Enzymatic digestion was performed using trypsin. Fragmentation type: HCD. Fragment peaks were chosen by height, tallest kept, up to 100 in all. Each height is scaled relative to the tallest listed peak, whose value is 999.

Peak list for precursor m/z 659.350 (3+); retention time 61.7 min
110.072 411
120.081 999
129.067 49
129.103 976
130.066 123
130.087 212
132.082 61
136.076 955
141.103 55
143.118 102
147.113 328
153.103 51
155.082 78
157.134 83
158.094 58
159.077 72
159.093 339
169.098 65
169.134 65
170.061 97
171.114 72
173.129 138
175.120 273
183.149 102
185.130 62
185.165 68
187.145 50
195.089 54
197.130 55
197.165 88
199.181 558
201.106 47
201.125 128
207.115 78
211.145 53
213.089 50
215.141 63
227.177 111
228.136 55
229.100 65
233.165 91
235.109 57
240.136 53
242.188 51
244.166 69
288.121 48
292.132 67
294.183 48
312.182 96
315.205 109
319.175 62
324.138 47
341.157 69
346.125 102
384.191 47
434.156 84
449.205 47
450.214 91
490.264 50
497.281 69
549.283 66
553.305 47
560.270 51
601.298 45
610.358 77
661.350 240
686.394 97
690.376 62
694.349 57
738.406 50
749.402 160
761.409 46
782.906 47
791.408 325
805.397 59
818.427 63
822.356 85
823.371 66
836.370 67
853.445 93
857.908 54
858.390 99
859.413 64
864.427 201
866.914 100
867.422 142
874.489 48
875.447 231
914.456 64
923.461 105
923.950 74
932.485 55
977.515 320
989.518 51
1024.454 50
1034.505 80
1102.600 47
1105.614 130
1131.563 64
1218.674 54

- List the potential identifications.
  1. LIDATEDLKLDSLVMGSR 0.99

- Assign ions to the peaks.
  158.094 y_1-NH3, 175.120 y_1, 199.181 a_2, 227.177 b_2, 288.121 int DAT, 319.175 y_3, 346.125 int TED, 450.214 y_4, 549.283 y_5, 553.305 y_10++, 749.402 y_7, 853.445 b_8-H2O, 864.427 y_8, 875.447 y_16++, 923.461 y_17-NH3++, 977.515 y_9, 1105.614 y_10

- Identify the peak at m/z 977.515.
  The ion y_9 accounts for m/z 977.515: the last 9 residues (LDSLVMGSR), charge 1+.

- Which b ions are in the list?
  b2.

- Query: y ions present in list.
  y1, y3, y4, y5, y7, y8, y9, y10 and y16.

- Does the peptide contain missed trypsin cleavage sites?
  Missed cleavages: 1; C-terminal to K9.